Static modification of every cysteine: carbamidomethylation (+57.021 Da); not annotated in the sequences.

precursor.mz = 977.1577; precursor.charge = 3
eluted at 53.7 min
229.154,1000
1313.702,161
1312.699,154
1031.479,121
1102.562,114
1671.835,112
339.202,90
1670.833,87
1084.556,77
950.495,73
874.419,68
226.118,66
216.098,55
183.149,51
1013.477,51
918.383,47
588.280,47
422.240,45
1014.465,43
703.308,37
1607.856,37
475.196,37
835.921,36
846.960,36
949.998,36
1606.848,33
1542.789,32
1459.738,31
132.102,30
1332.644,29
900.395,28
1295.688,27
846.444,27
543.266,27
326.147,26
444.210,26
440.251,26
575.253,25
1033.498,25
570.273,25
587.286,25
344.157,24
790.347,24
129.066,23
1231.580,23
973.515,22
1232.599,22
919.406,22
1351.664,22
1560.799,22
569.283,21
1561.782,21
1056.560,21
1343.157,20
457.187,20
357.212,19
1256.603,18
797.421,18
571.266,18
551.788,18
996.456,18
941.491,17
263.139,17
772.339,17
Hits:
1. GASQMLDSQLPQLTM[Oxidation]PLPRYGSGQQPL, very strong
Molecular formula: C126H205N35O41S2 | Calculated monoisotopic mass: 2928.4474 Da | Share of listed intensity explained: 75% | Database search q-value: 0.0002 | Source protein: Protein PRRC2B (PRRC2B, Q5JSZ5) | Protein positions: 2064-2090 | Species: Homo sapiens | Stretches of unproven order: G1-A2, Q9-L10, P11-Q12, P16-L17, P18-Q24
Marked peaks:
132.10  y1
229.15  y2
357.21  y3
1102.56  y10
551.79  y10^2
1312.70  y12
1459.74  y13
1560.80  y14
950.00  y17^2
129.07  b2
216.10  b3
344.16  b4
475.20  b5
588.28  b6
703.31  b7
790.35  b8
1031.48  b10
1256.60  b12
339.20  y3-18
1084.56  y10-18
543.27  y10-17^2
1295.69  y12-17
1542.79  y14-18
941.49  y17-17^2
326.15  b4-18
457.19  b5-18
570.27  b6-18
772.34  b8-18
900.40  b9-18
1013.48  b10-18
1014.47  b10-17
1351.66  b13-18
226.12  internal PQ
440.25  internal PQLT
444.21  internal LDSQ
587.29  internal PQLTM[Oxidation]
950.50  y17^2+i
1313.70  y12+i

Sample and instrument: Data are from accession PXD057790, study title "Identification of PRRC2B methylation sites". The sample analysed here came from Homo sapiens. Sample details: strain: HEK 293T; extract: chymotrypsin digest. Proteins were proteolysed with chymotrypsin. The instrument was Q Exactive, and the fragmentation method was HCD.